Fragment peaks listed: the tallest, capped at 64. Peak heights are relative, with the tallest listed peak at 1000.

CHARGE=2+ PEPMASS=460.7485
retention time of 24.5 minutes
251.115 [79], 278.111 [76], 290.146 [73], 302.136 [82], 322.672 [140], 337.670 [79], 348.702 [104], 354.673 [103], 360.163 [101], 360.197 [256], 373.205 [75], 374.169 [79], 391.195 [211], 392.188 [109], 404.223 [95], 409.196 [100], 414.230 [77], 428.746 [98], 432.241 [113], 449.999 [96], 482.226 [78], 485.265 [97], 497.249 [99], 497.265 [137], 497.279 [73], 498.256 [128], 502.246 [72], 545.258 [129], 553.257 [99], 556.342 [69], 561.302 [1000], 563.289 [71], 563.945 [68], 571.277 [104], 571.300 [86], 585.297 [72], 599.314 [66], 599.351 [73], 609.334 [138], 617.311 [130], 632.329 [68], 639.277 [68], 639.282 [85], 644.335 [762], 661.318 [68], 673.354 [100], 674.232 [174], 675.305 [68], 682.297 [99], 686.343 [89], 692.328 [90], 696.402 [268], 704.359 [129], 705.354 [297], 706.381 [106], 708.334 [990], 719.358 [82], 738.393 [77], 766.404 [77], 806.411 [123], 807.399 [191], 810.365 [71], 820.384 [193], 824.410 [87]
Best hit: LVM(ox)VATDR (98%)
Chemical formula: C38H69N11O13S
Calculated monoisotopic mass: 919.4797 Da
Explained intensity: 41%
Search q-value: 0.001
Taxon: Phocaeicola dorei
Neutral mass: 919.482 Da
Peak identities:
| m/z | ion |
|---|---|
| 561.302 | y5 |
| 708.334 | y6 |
| 644.335 | y6-64 |
| 360.197 | b3 |
| 391.195 | y3 |
| 807.399 | y7 |
| 322.672 | y6-64(2+) |
| 354.673 | y6(2+) |
| 374.169 | y3-17 |
| 290.146 | y2 |

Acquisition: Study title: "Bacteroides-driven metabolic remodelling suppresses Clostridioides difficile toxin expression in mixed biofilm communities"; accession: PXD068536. Biological source: Phocaeicola dorei CL02T00C15. Recorded for this sample: strain: CL02T00C15; medium: SAB+ broth. Proteolysis: trypsin. Acquisition was done on timsTOF Pro.